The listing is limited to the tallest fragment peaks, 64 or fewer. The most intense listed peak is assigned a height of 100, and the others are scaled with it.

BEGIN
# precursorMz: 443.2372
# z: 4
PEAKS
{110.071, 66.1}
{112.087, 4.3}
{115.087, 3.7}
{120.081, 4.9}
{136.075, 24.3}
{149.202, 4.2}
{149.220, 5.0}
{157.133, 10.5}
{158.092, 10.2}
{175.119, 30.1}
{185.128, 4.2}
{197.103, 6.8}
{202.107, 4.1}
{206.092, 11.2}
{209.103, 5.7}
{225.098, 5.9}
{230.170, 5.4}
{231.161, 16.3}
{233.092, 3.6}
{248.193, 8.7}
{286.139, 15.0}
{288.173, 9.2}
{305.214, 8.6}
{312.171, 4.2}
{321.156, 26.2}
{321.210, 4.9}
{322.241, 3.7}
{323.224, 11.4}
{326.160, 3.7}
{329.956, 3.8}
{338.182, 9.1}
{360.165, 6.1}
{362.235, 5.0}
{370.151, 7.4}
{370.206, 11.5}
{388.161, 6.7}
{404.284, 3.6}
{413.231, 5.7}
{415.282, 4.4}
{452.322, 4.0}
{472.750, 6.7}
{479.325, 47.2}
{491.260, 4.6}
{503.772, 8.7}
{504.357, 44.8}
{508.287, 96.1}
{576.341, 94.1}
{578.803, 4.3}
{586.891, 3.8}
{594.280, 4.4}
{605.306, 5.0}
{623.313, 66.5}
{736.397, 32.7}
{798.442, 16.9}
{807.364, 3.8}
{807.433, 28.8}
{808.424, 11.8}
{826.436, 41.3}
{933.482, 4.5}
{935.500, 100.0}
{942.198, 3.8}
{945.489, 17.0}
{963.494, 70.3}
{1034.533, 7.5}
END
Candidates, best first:
1. (+304.21)-RN(+0.98)YSHALDGLYR, secure
Mods: a TMTpro tag on the N-terminus and deamidation on N2; Chemical formula: C72[13C]7H121N21[15N]2O23; Error: +0.9 ppm; Share of listed intensity explained: 78%; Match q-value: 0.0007; Protein's organism: Mus musculus; Precursor neutral mass: 1768.920 Da; Order not shown by the fragments: G9-L10
Peak identities:
110.071: immonium H
112.087: immonium R-NH3
136.075: immonium Y
157.133: internal-AL-CO
158.092: y1-NH3
175.119: y1
185.128: internal-AL
197.103: internal-SH-CO
209.103: internal-HA
225.098: internal-SH
231.161: b1++
286.139: internal-LDG
305.214: cleaved tag
321.156: y2-NH3
338.182: y2
370.151: internal-YSH-H2O
370.206: b3++
388.161: internal-YSH
472.750: y8++
491.260: y4-NH3
508.287: y4
576.341: b2
605.306: y5-H2O
623.313: y5
736.397: y6
798.442: a4
807.433: y7
808.424: b4-H2O
826.436: b4
935.500: a5
945.489: b5-H2O
963.494: b5
1034.533: b6

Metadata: Sample: Mus musculus. The digestion used trypsin. MS used: Orbitrap Fusion Lumos.